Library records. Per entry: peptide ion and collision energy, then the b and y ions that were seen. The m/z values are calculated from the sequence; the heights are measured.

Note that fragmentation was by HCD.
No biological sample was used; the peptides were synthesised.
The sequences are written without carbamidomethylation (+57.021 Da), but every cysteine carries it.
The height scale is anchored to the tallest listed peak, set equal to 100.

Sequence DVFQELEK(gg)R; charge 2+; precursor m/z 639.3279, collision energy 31
• 175.119: 21 [y1]
• 215.103: 32 [b2]
• 417.257: 20 [y2]
• 532.280: 32 [y7++]
• 546.299: 34 [y3]
• 659.383: 57 [y4]
• 788.426: 100 [y5]
• 916.485: 61 [y6]
• 1063.553: 50 [y7]

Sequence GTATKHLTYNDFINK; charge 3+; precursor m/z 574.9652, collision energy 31
• 131.081: 67 [y2++]
• 147.113: 87 [y1]
• 159.076: 62 [b2]
• 230.114: 8 [b3]
• 261.156: 100 [y2]
• 298.661: 13 [b6++]
• 331.161: 10 [b4]
• 355.203: 15 [b7++]
• 374.240: 31 [y3]
• 405.727: 28 [b8++]
• 457.224: 5 [y7++]
• 459.256: 5 [b5]
• 487.259: 10 [b9++]
• 521.308: 41 [y4]
• 544.280: 23 [b10++]
• 564.290: 8 [y9++]
• 596.315: 33 [b6]
• 601.794: 62 [b11++]
• 632.820: 31 [y10++]
• 636.335: 33 [y5]
• 675.328: 21 [b12++]
• 696.867: 23 [y11++]
• 709.399: 26 [b7]
• 731.870: 5 [b13++]
• 747.391: 36 [y12++]
• 750.378: 64 [y6]
• 782.910: 82 [y13++]
• 810.447: 18 [b8]
• 913.441: 59 [y7]
• 1014.489: 44 [y8]
• 1127.573: 18 [y9]
• 1264.632: 8 [y10]

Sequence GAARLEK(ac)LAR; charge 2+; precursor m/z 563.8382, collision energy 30
• 129.066: 18 [b2]
• 175.119: 100 [y1]
• 200.103: 7 [b3]
• 246.156: 9 [y2]
• 356.204: 22 [b4]
• 359.240: 8 [y3]
• 384.722: 28 [b7++]
• 441.264: 9 [b8++]
• 476.782: 7 [b9++]
• 499.809: 6 [y8++]
• 529.346: 68 [y4]
• 598.331: 59 [b6]
• 658.388: 37 [y5]
• 768.436: 34 [b7]
• 771.472: 68 [y6]
• 881.520: 44 [b8]
• 952.557: 83 [b9]

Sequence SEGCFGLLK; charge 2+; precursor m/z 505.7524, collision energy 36
• 147.113: 30 [y1]
• 217.082: 56 [b2]
• 260.197: 38 [y2]
• 274.103: 5 [b3]
• 369.204: 3 [y6++]
• 373.281: 11 [y3]
• 430.302: 40 [y4]
• 577.371: 39 [y5]
• 737.401: 14 [y6]
• 794.423: 100 [y7]
• 923.466: 4 [y8]

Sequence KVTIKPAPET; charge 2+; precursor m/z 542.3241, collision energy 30
• 120.066: 12 [y1]
• 228.171: 24 [b2]
• 249.108: 1 [y2]
• 329.218: 5 [b3]
• 346.161: 49 [y3]
• 417.198: 3 [y4]
• 418.274: 5 [b8++]
• 442.302: 12 [b4]
• 482.795: 32 [b9++]
• 514.251: 43 [y5]
• 570.397: 11 [b5]
• 642.346: 22 [y6]
• 667.450: 3 [b6]
• 738.487: 24 [b7]
• 755.430: 11 [y7]
• 856.477: 100 [y8]
• 955.546: 39 [y9]
• 964.583: 7 [b9]

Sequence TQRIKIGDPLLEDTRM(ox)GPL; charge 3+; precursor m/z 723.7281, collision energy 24
• 229.155: 27 [y2]
• 456.767: 100 [b8++]
• 561.835: 82 [b10++]
• 618.377: 64 [b11++]
• 629.329: 82 [y11++]
• 682.898: 27 [b12++]
• 690.360: 27 [y6]
• 740.412: 45 [b13++]
• 805.387: 27 [y7]
• 912.526: 64 [b8]
• 934.430: 55 [y8]
• 971.015: 18 [b17++]
• 1047.514: 45 [y9]
• 1257.651: 36 [y11]

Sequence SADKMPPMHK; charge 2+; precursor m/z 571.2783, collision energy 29
• 147.113: 14 [y1]
• 159.076: 5 [b2]
• 274.103: 5 [b3]
• 284.172: 11 [y2]
• 364.176: 4 [b7++]
• 402.198: 11 [b4]
• 434.730: 14 [y7++]
• 492.244: 16 [y8++]
• 498.225: 17 [b9++]
• 512.265: 9 [y4]
• 533.239: 42 [b5]
• 609.318: 100 [y5]
• 630.292: 4 [b6]
• 740.358: 31 [y6]
• 858.385: 19 [b8]
• 983.480: 10 [y8]

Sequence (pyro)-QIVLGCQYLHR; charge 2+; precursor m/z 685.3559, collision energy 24
• 175.119: 28 [y1]
• 312.178: 43 [y2]
• 324.192: 47 [b3]
• 425.262: 19 [y3]
• 437.276: 22 [b4]
• 438.711: 8 [y6++]
• 467.222: 47 [y7++]
• 494.297: 19 [b5]
• 523.764: 96 [y8++]
• 573.298: 49 [y9++]
• 588.325: 19 [y4]
• 654.328: 7 [b6]
• 716.384: 20 [y5]
• 782.387: 6 [b7]
• 876.414: 23 [y6]
• 933.436: 100 [y7]
• 945.450: 18 [b8]
• 1046.520: 22 [y8]
• 1058.534: 3 [b9]
• 1145.588: 2 [y9]
• 1195.593: 18 [b10]

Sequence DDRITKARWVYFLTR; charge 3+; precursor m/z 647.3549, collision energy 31
• 175.119: 100 [y1]
• 231.061: 6 [b2]
• 387.162: 19 [b3]
• 478.767: 44 [b8++]
• 536.319: 12 [y4]
• 606.338: 12 [y9++]
• 621.341: 19 [b10++]
• 670.385: 19 [y10++]
• 699.382: 44 [y5]
• 702.873: 12 [b11++]
• 720.909: 31 [y11++]
• 776.407: 31 [b12++]
• 777.451: 50 [y12++]
• 798.451: 12 [y6]
• 832.949: 25 [b13++]
• 883.473: 31 [b14++]
• 984.530: 31 [y7]

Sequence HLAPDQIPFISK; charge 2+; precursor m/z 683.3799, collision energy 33
• 147.113: 8 [y1]
• 234.145: 27 [y2]
• 251.150: 100 [b2]
• 322.187: 27 [b3]
• 331.666: 3 [b6++]
• 347.229: 14 [y3]
• 388.208: 5 [b7++]
• 436.735: 4 [b8++]
• 494.297: 4 [y4]
• 522.790: 7 [y9++]
• 534.267: 4 [b5]
• 558.308: 2 [y10++]
• 591.350: 93 [y5]
• 662.326: 17 [b6]
• 704.434: 4 [y6]
• 775.410: 34 [b7]
• 832.493: 5 [y7]
• 947.520: 3 [y8]
• 1019.531: 13 [b9]
• 1044.572: 31 [y9]
• 1115.609: 34 [y10]
• 1132.615: 4 [b10]
• 1228.694: 6 [y11]

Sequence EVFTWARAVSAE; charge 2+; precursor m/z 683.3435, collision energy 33
• 148.060: 82 [y1]
• 219.098: 45 [y2]
• 229.118: 74 [b2]
• 306.130: 21 [y3]
• 376.187: 14 [b3]
• 477.234: 7 [b4]
• 632.336: 27 [y6]
• 703.373: 84 [y7]
• 889.453: 98 [y8]
• 890.452: 39 [b7]
• 961.489: 15 [b8]
• 990.500: 100 [y9]
• 1060.557: 34 [b9]
• 1137.569: 94 [y10]
• 1147.589: 11 [b10]

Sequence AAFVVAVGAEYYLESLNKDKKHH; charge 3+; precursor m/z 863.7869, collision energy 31
• 143.081: 6 [b2]
• 156.077: 40 [y1]
• 290.150: 100 [b3]
• 293.136: 23 [y2]
• 389.218: 60 [b4]
• 421.231: 7 [y3]
• 488.287: 23 [b5]
• 549.326: 15 [y4]
• 553.807: 1 [y9++]
• 559.324: 28 [b6]
• 658.392: 4 [b7]
• 664.353: 5 [y5]
• 674.870: 3 [y11++]
• 715.414: 2 [b8]
• 756.402: 5 [y12++]
• 792.448: 4 [y6]
• 837.934: 7 [y13++]
• 902.455: 5 [y14++]
• 906.490: 7 [y7]
• 937.973: 13 [y15++]
• 966.484: 60 [y16++]
• 1016.018: 36 [y17++]
• 1019.574: 3 [y8]
• 1051.537: 57 [y18++]
• 1101.071: 45 [y19++]
• 1106.607: 9 [y9]
• 1150.605: 11 [y20++]
• 1217.642: 2 [b22++]
• 1224.140: 2 [y21++]
• 1235.649: 9 [y10]
• 1348.733: 8 [y11]
• 1511.797: 5 [y12]

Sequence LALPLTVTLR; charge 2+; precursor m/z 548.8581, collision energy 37
• 175.119: 8 [y1]
• 185.128: 42 [b2]
• 288.203: 2 [y2]
• 298.213: 2 [b3]
• 389.251: 5 [y3]
• 400.255: 17 [y7++]
• 456.797: 1 [y8++]
• 488.319: 9 [y4]
• 589.367: 49 [y5]
• 702.451: 25 [y6]
• 799.504: 100 [y7]
• 912.588: 8 [y8]
• 983.625: 4 [y9]

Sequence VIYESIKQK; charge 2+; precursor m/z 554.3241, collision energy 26
• 147.113: 7 [y1]
• 213.160: 30 [b2]
• 275.171: 4 [y2]
• 376.223: 4 [b3]
• 403.266: 4 [y3]
• 448.248: 43 [y7++]
• 504.790: 20 [y8++]
• 516.350: 2 [y4]
• 603.382: 15 [y5]
• 732.425: 20 [y6]
• 895.488: 100 [y7]
• 961.535: 2 [b8]
• 1008.572: 4 [y8]